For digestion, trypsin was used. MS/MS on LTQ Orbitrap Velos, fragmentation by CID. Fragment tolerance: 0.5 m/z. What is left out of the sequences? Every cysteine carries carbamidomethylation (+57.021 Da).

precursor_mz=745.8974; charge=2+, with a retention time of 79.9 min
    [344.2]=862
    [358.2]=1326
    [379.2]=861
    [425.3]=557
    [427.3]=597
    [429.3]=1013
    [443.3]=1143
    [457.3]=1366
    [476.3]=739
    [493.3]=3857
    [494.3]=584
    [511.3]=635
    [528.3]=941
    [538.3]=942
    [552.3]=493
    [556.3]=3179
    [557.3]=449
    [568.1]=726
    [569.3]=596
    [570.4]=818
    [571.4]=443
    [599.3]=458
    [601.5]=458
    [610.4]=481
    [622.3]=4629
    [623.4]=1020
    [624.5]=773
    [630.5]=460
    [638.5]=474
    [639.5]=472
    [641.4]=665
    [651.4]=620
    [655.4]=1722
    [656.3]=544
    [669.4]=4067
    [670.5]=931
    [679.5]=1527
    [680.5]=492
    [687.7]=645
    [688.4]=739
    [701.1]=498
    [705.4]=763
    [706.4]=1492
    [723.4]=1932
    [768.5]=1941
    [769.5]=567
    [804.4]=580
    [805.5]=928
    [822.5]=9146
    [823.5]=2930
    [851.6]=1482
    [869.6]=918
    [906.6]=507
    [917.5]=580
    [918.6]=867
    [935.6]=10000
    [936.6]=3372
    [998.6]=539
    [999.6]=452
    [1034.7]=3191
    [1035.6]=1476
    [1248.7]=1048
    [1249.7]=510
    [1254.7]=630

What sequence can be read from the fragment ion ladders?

The precursor ion at m/z 745.8974 carries charge 2+, so its neutral mass is 1489.780 Da.

Take water plus a proton (19.018) as the start and read the y series from the C-terminus:
y? 379.2: +360.2 = a gap of unknown composition
y? 493.3: +114.1 = N
y? 622.3: +129.0 = E
y? 723.4: +101.1 = T
y? 822.5: +99.1 = V
y? 935.6: +113.1 = L/I
y? 1034.7: +99.1 = V
y? 1248.7: +214.0 = possibly D + V, or L/I + T
Subtracting the last y ion from MH+: 242.1 = possibly E + L/I, or K/Q + N

b-ion series, N-terminus onward, starting at 1.007 (a proton):
b? 358.2: +357.2 = a gap of unknown composition
b? 457.3: +99.1 = V
b? 556.3: +99.0 = V
b? 669.4: +113.1 = L/I
b? 768.5: +99.1 = V
b? 869.6: +101.1 = T
b? 998.6: +129.0 = E

Between the cleavages of b 358.2 and y 1248.7, by the precursor mass: 115.1 = D

These singly charged ions give only part of the sequence: [242.1]DVVLVTEN[360.2]. L = Leu or Ile.

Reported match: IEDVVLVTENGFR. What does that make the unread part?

IE weighs 242.127, for the gap of 242.1.
GFR weighs 360.191, for the gap of 360.2.
Total: 1489.778 Da calculated, 1489.780 Da from the precursor.

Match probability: 99%
Peak labels: 379.2: y3; 493.3: y4; 622.3: y5; 723.4: y6; 822.5: y7; 935.6: y8; 1034.7: y9; 1248.7: y11; 358.2: b3; 457.3: b4; 556.3: b5; 669.4: b6; 768.5: b7; 869.6: b8; 998.6: b9; 476.3: y4-17; 705.4: y6-18; 706.4: y6-17; 804.4: y7-18; 917.5: y8-18; 538.3: b5-18; 651.4: b6-18; 851.6: b8-18; 429.3: a4; 528.3: a5; 641.4: a6; 494.3: y4+i; 557.3: b5+i; 623.4: y5+i; 670.5: b6+i; 769.5: b7+i; 823.5: y7+i; 936.6: y8+i; 1035.6: y9+i; 1249.7: y11+i